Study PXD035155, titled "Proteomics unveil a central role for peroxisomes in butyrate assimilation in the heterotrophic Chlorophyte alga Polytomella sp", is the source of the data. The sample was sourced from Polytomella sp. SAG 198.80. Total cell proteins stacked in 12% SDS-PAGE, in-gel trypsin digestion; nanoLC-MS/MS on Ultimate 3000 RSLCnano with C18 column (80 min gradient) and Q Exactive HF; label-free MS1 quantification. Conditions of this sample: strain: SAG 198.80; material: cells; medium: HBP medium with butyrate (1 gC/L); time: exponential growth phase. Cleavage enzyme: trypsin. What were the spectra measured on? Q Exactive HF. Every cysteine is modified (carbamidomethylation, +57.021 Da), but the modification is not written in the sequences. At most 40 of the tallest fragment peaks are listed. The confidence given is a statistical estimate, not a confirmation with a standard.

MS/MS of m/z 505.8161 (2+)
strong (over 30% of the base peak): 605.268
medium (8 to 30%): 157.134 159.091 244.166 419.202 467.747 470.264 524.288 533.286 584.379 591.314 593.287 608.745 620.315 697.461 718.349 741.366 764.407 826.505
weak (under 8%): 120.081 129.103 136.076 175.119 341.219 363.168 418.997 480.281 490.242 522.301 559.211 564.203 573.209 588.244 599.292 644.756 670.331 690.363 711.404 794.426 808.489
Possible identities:
- ALELLNLPK, 99%
Modifications: none; Calculated monoisotopic mass: 1009.6172 Da; Error: +0.5 ppm; Intensity explained: 18%; Bond coverage: 4 of 8; Order taken from the database: A1-L2, L5-L7, P8-K9
Peak labels:
  129.103 y1-H2O
  157.134 a2
  244.166 y2
  584.379 y5
  697.461 y6
  808.489 y7-H2O
  826.505 y7